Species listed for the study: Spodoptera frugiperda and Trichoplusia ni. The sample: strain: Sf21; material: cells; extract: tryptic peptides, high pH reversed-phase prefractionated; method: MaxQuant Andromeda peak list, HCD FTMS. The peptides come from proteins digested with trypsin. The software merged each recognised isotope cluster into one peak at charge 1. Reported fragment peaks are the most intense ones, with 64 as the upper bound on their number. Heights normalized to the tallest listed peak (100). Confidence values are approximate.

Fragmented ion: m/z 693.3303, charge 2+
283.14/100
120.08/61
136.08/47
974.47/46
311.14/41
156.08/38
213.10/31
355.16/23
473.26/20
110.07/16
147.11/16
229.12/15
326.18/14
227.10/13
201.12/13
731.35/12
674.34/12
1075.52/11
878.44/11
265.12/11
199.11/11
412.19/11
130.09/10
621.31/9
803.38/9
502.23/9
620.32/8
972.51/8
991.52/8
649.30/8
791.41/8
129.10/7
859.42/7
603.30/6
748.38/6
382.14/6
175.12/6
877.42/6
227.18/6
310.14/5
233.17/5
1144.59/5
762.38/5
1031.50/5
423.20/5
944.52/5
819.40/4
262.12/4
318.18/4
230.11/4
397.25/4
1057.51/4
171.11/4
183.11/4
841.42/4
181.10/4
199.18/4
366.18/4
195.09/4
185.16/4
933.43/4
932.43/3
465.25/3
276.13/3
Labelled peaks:
- 156.08: y1
- 213.10: y2
- 326.18: y3
- 473.26: y4
- 620.32: y5
- 748.38: y6
- 877.42: y7
- 974.47: y8
- 1075.52: y9
- 311.14: b2
- 412.19: b3
- 195.09: y2-18
- 731.35: y6-17
- 366.18: y6-17^2+
- 1057.51: y9-18
- 283.14: a2
- 171.11: internal-LG
- 181.10: internal-TP-18
- 199.11: internal-TP
- 227.10: internal-PE
- 265.12: internal-YT
- 276.13: internal-QF
- 355.16: internal-PEQ
- 423.20: internal-QFF
- 465.25: internal-FFLG
- 502.23: internal-PEQF
- 649.30: internal-PEQFF
- 762.38: internal-PEQFFL
- 110.07: immonium H
- 120.08: immonium F
- 136.08: immonium Y
Assignment: FYTPEQFFLGH 99%
Molecular formula: C69H88N14O17; Monoisotopic mass: 1384.6452 Da; Bonds covered: 9 of 10; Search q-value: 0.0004; Peptide ends: one end was not made by the enzyme; Residues the ladder does not order: F1-Y2